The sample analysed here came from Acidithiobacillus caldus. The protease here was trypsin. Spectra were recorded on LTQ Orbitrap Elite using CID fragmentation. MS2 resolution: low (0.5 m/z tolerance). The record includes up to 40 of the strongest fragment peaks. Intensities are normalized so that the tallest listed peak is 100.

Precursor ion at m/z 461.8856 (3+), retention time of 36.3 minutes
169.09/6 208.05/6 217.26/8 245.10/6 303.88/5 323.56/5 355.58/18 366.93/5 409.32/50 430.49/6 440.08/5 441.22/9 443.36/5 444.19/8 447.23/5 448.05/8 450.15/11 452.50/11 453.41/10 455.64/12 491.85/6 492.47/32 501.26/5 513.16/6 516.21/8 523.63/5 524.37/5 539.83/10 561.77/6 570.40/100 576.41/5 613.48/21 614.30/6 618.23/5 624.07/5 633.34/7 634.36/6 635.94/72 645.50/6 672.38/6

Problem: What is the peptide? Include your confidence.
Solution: IMDKEDQYWR [0.99]

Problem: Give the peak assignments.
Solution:
b2	245.10
y3	524.37
y8^2	570.40
y9^2	635.94

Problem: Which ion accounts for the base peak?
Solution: The peak at m/z 570.40 is the ion y8^2, which here means the last 8 residues (DKEDQYWR), charge 2+.